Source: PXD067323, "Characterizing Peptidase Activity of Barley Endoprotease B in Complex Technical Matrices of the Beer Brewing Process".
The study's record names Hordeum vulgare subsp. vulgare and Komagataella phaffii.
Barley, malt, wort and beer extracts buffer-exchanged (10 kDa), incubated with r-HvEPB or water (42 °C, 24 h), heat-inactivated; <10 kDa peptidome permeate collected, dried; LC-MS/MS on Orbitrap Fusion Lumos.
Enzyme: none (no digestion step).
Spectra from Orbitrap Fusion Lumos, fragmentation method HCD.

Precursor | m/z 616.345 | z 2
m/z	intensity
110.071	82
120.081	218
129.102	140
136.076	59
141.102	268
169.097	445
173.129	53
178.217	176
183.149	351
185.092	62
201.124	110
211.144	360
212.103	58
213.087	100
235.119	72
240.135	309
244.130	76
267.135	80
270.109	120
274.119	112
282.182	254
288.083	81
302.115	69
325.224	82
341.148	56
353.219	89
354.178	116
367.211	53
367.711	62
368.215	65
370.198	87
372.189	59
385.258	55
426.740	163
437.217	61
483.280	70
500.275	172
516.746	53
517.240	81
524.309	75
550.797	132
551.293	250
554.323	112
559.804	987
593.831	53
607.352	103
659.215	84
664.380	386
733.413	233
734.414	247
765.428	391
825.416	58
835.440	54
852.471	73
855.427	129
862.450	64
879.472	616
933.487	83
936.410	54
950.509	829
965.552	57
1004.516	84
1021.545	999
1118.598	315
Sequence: LPAANTGARIFT (99%)
Mods: none
Molecular formula: C55H90N16O16
Theoretical neutral mass: 1230.6721 Da
Backbone bonds with an ion: 8 of 11
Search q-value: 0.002
Order taken from the database: G7-R9, F11-T12
Assignments: 120.081 [immonium F], 141.102 [int. PA-CO], 169.097 [int. PA], 183.149 [a2], 211.144 [b2], 240.135 [int. PAA], 267.135 [y2], 282.182 [b3], 325.224 [a4], 353.219 [b4], 354.178 [int. PAAN], 426.740 [b9^2], 483.280 [b10^2], 550.797 [y11-H2O^2], 559.804 [y11^2], 664.380 [y6], 765.428 [y7], 835.440 [b9-NH3], 852.471 [b9], 862.450 [y8-NH3], 879.472 [y8], 933.487 [y9-NH3], 950.509 [y9], 965.552 [b10], 1004.516 [y10-NH3], 1021.545 [y10], 1118.598 [y11]